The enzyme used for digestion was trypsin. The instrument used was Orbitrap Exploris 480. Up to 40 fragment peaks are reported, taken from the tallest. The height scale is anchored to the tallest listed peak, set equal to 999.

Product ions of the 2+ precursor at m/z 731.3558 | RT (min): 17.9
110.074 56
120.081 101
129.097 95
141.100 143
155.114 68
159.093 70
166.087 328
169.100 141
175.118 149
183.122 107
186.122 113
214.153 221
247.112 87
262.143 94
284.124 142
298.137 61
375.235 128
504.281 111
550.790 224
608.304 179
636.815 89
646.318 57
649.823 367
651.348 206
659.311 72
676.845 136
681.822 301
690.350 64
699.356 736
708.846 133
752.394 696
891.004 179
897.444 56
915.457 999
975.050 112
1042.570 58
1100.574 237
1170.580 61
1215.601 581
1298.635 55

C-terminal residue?
R, that is, arginine.

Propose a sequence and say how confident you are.
1. VM[Oxidation]DK[Carbamidomethyl]YTFELSR: 0.90

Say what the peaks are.
175.118 is y1, 375.235 is y3, 504.281 is y4, 651.348 is y5, 752.394 is y6, 915.457 is y7, 1100.574 is y8, 550.790 is y8^2, 1215.601 is y9, 608.304 is y9^2, 681.822 is y10^2, 247.112 is b2, 897.444 is y7-H2O, 1298.635 is y10-CH4SO, 649.823 is y10-CH4SO^2, 298.137 is b3-CH4SO, 646.318 is b5-CH4SO, 699.356 is precursor-CH4SO^2, 120.081 is immonium F

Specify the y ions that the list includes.
y1, y3, y4, y5, y6, y7, y8, y9 and y10.

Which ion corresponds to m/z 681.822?
The signal at m/z 681.822 corresponds to y10^2, namely the last 10 residues (MDKYTFELSR), charge 2+.